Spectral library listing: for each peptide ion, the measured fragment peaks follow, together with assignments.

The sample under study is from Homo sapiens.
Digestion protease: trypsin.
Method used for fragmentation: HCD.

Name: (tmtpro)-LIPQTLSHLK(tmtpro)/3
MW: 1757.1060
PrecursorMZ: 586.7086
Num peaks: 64
110.071 341 immonium H
115.087 62
197.103 42 internal SH-CO
197.128 189 internal TL-H2O
215.139 62 internal TL
225.098 68 internal SH
225.123 61
226.118 97 internal PQ
230.171 89
233.180 48
240.098 40
241.082 97
242.150 100
258.108 144
259.151 39
291.151 65
305.215 105 intact tag
309.155 72 internal PQT-H2O
324.690 38
325.191 46
327.166 73 internal PQT
333.695 42
337.731 68
347.693 46
348.193 48
351.235 84 y3²⁺
388.253 38
388.289 43
390.304 41 a1
418.299 280 b1
451.321 999 y1
452.252 129
477.244 45
503.388 41 a2
517.295 105
531.382 721 b2
553.297 40
564.404 709 y2
581.293 495
614.372 81 y8²⁺
630.378 85
666.382 47
674.451 41
675.438 165
692.463 211
694.377 236
701.463 116 y3
756.493 101 b4
758.438 71
759.440 83
788.494 136 y4
805.545 40
806.549 43
822.434 108
823.438 132
839.532 43 b5-H2O
857.541 67 b5
887.480 117
888.483 139
951.478 118
952.481 226
953.479 227
1057.655 56 b7
1227.737 71 y8
Match confidence: 0.99

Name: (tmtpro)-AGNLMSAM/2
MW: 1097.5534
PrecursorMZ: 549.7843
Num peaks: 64
110.071 250
120.081 77
136.076 119
150.058 329 y1
159.076 87 internal SA
166.086 15
175.119 35
183.149 14
201.069 59 internal MS-H2O
219.080 17 internal MS
221.095 101 y2
227.756 31
230.170 47
232.179 20
233.182 38
241.082 49
272.107 26
274.162 18
276.135 31
277.119 15
305.216 72 intact tag
308.195 48
314.154 20
330.706 19
337.206 18
348.259 18 a1
376.253 85 b1
406.265 18
418.298 18
420.240 22
433.275 92 b2
434.259 224
451.322 149
481.786 18
495.782 30
518.327 79
519.324 57 a3
538.326 29
546.316 20
547.317 999 b3
552.326 43
564.407 20
569.329 31
597.322 185
598.388 17
614.348 75
620.363 15
632.406 156 a4
660.401 589 b4
663.473 21
697.386 37
703.432 27
725.380 230
763.450 30 a5
791.439 54 b5
826.430 89
854.424 274
860.462 69 b6-H2O
937.497 15
938.492 24
967.498 23
990.558 21
1075.645 22
1103.638 19
Match confidence: 0.99